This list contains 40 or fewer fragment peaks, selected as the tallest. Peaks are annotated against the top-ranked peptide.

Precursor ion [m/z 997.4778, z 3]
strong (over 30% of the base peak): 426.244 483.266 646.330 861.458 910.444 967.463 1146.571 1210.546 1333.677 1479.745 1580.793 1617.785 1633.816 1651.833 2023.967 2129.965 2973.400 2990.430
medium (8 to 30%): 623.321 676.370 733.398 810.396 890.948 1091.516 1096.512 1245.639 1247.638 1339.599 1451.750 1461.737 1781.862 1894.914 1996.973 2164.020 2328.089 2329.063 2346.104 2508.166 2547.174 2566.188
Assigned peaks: y4 = 426.244, y5 +G = 483.266, y6 +Y = 646.330, y8 +TY = 910.444, y9 +G = 967.463, y10 +E = 1096.512, y11 +N = 1210.546, y12 +E = 1339.599, y20 = 2129.965, b7 = 733.398, b8 +Q = 861.458, b11 +PMG = 1146.571, b12 +V = 1245.639, b12++ = 623.321, b14 +SF = 1479.745, b15 +T = 1580.793, b16 +A = 1651.833, b17++ +E = 890.948, b18 +N = 1894.914, b19 +E = 2023.967, b21++ +GT = 1091.516, b23 +YY = 2508.166, b14-H2O = 1461.737, b16-H2O = 1633.816, b21-H2O = 2164.020, b22-NH3 = 2328.089, b24-H2O = 2547.174, a14 = 1451.750, precursor = 2990.430
Plausible peptides:
* GQHPLSIQPMGVSFTAENEGTYYGPPGR 99%
PTMs: none
Formula: C132H196N36O42S
Calculated monoisotopic mass: 2989.4029 Da
Backbone bonds with an ion: 15 of 27
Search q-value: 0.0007
Protein: Ceruloplasmin (Cp, Q61147)
Protein's organism: Mus musculus
Neutral mass: 2989.412 Da

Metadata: The sample material stems from Mus musculus. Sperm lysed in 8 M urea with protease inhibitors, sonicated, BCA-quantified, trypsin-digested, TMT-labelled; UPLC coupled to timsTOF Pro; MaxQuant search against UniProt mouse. Sample conditions: material: sperm from caudal epididymis; time: 8 weeks old; multiplexed genotypes: Tmem232 knockout and wild type. For digestion, trypsin was used. The instrument in this experiment was timsTOF Pro. Peaks come from MaxQuant's processed lists, in which most multiply charged fragments are given as 1+.